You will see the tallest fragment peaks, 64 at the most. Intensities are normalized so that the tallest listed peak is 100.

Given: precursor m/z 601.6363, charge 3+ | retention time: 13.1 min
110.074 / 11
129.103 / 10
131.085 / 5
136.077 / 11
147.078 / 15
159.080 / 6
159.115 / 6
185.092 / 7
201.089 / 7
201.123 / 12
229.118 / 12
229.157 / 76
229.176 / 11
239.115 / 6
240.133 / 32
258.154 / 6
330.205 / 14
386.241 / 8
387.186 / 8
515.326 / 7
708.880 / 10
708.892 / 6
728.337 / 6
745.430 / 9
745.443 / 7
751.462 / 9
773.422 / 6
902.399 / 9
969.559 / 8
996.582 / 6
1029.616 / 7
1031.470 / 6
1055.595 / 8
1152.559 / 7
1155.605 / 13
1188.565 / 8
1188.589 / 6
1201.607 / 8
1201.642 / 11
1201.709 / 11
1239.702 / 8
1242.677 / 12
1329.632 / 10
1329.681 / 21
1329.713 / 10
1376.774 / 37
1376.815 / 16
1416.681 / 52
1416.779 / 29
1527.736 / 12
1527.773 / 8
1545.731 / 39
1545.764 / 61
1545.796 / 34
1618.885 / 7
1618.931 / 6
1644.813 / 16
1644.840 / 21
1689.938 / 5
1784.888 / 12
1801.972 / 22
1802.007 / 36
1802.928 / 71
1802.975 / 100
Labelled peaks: 229.16: y2 | 1545.76: y15 | 240.13: b3-H2O | 1329.68: y13 | 1644.81: y16 | 330.21: y3 | 1155.61: y11 | 1242.68: y12 | 1527.74: y15-H2O | 110.07: imm(H) | 751.46: y7 | 386.24: int. VGKT | 387.19: b4 | 969.56: y9 | 515.33: y5 | 159.08: b2 | 728.34: b15-H2O²⁺
Candidates:
- ASVESSSGEAFHVGKTPI [high]
Modified residues: none | Chemical formula: C78H123N21O28 | Theoretical neutral mass: 1801.8846 Da | Explained intensity: 29% | Backbone bonds with an ion: 11 of 17 | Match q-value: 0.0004 | Residues the ladder does not order: A1-S2, G8-E9, A10-F11, H12-V13, G14-K15, P17-I18

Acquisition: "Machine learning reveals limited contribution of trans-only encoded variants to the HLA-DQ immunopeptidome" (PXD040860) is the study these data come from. The sample was sourced from Homo sapiens. Sample details: run type: fraction series; strain: IHW09090; material: HLA-homozygous B lymphoblastoid cells; medium: RPMI with 15% fetal bovine serum and sodium pyruvate; extract: HLA-DQ-bound peptides (SPVL3 antibody affinity eluate); fraction: RP-HPLC fraction 20. Digestion: none; peptides measured without protease treatment. Spectra were acquired on TripleTOF 5600.